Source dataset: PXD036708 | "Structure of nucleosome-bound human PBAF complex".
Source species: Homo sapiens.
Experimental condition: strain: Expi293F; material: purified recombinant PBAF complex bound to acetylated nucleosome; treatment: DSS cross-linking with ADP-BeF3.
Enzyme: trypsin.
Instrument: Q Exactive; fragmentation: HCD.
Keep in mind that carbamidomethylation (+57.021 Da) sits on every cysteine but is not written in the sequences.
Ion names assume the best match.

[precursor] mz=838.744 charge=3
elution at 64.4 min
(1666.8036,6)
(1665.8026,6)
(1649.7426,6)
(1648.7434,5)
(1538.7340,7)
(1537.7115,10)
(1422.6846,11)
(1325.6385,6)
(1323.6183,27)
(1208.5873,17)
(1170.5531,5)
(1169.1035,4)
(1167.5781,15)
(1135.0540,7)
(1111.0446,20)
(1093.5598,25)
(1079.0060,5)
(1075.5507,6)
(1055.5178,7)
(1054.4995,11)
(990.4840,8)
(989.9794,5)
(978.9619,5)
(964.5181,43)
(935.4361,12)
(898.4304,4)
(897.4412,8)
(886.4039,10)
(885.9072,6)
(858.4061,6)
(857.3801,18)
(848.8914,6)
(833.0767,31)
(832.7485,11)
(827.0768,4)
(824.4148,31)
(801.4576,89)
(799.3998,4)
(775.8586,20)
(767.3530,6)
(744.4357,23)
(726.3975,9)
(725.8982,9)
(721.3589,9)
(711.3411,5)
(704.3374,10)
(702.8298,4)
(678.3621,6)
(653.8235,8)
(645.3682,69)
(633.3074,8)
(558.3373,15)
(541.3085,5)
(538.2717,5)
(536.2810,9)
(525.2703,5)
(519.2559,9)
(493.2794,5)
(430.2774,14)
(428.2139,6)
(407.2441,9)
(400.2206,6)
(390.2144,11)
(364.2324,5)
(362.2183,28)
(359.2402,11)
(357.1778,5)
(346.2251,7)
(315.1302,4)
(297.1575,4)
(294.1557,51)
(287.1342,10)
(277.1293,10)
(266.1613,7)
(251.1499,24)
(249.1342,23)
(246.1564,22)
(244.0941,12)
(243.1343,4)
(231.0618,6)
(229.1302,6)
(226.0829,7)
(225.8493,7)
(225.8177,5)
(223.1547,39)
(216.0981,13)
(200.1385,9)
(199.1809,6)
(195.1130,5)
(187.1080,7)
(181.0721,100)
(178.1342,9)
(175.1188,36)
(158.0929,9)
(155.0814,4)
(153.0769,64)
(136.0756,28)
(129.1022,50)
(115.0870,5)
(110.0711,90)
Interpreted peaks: 175.1188 is y1+ | 246.1564 is y2+ | 359.2402 is y3+ | 430.2774 is y4+ | 558.3373 is y5+ | 645.3682 is y6+ | 744.4357 is y7+ | 801.4576 is y8+ | 964.5181 is y9+ | 1093.5598 is y10+ | 1208.5873 is y11+ | 1323.6183 is y12+ | 1422.6846 is y13+ | 1537.7115 is y14+ | 897.4412 is y16++ | 989.9794 is y18++ | 1054.4995 is y19++ | 1111.0446 is y20++ | 1167.5781 is y21++ | 181.0721 is b1+ | 294.1557 is b2+ | 407.2441 is b3+ | 536.2810 is b4+ | 721.3589 is b6+ | 653.8235 is b11++ | 711.3411 is b12++ | 775.8586 is b13++ | 857.3801 is b14++ | 885.9072 is b15++ | 935.4361 is b16++ | 978.9619 is b17++ | 1135.0540 is b20++ | 1170.5531 is b21++ | 158.0929 is y1-NH3+ | 229.1302 is y2-NH3+ | 541.3085 is y5-NH3+ | 1075.5507 is y10-H2O+ | 1648.7434 is y15-NH3+ | 633.3074 is b5-NH3+ | 704.3374 is b6-NH3+ | 702.8298 is b12-NH3++ | 767.3530 is b13-NH3++ | 153.0769 is a1+ | 266.1613 is a2+ | 832.7485 is precursor-H2O+++ | 833.0767 is precursor-NH3+++ | 187.1080 is int. VS | 200.1385 is int. AK | 216.0981 is int. SQ | 226.0829 is int. EN-H2O | 231.0618 is int. DD | 243.1343 is int. IE | 244.0941 is int. EN | 287.1342 is int. SQA | 315.1302 is int. ENA | 357.1778 is int. IEN | 400.2206 is int. SQAL | 428.2139 is int. IENA | 110.0711 is immonium H | 136.0756 is immonium Y | 886.4039 is b15++ isotope | 990.4840 is y18++ isotope | 1649.7426 is y15-NH3+ isotope
Top candidate: [Carbamyl]-HIIENAKQDVDDEYGVSQALAR
Estimated confidence: 75%
Runners-up: nothing close
Observed mass: 2513.210 Da